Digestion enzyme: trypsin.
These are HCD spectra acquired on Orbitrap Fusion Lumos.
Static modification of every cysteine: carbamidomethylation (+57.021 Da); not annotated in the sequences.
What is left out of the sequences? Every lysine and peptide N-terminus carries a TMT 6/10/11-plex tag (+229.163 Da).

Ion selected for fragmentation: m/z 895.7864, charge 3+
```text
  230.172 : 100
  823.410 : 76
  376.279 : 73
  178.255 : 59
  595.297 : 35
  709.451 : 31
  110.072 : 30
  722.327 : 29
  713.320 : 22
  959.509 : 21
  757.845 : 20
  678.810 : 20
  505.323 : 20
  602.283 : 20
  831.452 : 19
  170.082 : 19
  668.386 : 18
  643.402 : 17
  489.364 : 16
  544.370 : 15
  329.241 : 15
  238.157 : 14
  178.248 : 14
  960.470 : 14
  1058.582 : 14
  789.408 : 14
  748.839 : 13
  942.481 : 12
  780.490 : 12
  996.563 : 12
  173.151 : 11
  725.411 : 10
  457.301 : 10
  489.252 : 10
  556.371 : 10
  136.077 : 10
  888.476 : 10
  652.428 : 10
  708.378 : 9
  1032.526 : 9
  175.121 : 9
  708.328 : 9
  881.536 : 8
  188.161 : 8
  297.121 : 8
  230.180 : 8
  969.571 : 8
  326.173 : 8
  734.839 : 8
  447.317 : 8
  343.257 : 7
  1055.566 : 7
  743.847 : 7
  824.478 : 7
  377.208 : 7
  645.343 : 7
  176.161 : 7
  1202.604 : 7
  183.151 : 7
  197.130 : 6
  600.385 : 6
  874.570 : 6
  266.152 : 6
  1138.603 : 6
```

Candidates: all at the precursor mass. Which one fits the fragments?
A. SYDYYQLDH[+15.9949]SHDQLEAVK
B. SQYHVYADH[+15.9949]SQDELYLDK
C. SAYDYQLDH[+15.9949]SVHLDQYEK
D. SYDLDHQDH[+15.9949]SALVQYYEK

Which one? D, SYDLDHQDH[+15.9949]SALVQYYEK.

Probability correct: 0.90
Assignments: imm(H) 110.072; imm(Y) 136.077; whole tag 230.172; y1 376.279; y2 505.323; b3 595.297; b8++ 602.283; y3 668.386; b9++ 678.810; b4 708.378; b10-H2O++ 713.320; b10++ 722.327; b11-H2O++ 748.839; b11++ 757.845; b5 823.410; y4 831.452; y5-NH3 942.481; y5 959.509; b6 960.470; y6 1058.582